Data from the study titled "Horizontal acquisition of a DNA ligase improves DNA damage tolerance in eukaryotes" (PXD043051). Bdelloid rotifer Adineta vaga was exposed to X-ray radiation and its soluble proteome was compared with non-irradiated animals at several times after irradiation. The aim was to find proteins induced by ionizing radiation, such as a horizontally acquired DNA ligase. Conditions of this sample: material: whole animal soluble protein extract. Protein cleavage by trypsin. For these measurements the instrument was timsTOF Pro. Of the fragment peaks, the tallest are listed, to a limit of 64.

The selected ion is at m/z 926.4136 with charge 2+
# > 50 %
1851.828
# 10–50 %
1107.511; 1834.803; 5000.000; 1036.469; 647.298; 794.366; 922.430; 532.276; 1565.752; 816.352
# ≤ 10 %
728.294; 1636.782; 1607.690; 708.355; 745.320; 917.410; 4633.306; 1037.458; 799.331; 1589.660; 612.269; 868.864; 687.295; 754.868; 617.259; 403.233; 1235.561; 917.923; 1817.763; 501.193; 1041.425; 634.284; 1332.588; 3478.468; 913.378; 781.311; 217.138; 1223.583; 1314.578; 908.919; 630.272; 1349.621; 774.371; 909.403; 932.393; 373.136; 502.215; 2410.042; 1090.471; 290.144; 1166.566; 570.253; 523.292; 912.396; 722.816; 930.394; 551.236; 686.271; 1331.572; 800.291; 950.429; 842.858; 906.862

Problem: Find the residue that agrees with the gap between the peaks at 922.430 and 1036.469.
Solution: Peak-to-peak difference 114.039; matches asparagine (N), residue mass 114.043.

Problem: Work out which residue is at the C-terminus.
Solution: R, arginine.

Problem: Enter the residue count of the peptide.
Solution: Residue count: 15.

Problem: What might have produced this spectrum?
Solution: LMEENQANQFDEIDR
Match confidence: very strong
Lower-ranked matches: -

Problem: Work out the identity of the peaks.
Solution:
a2	217.14
y2	290.14
int EEN	373.14
y3	403.23
int EENQ	501.19
y4	532.28
b5	617.26
y5-NH3	630.27
y5	647.30
b6-NH3	728.29
b6	745.32
y6	794.37
b7-NH3	799.33
b7	816.35
b8-H2O	912.40
b8-NH3	913.38
prec-H2O²⁺	917.41
y7	922.43
b8	930.39
y8	1036.47
b9-NH3	1041.43
y9-NH3	1090.47
y9	1107.51
y10	1235.56
y11-H2O	1331.57
y11-NH3	1332.59
y11	1349.62
y13-H2O	1589.66
y13	1607.69

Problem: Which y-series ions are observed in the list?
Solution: y2, y3, y4, y5, y6, y7, y8, y9, y10, y11 and y13.

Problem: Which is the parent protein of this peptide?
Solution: EF-hand domain-containing protein (EDS130_LOCUS31870, A0A815FD23, Adineta ricciae), residues 144 to 158; number of other genes with the same peptide: 1.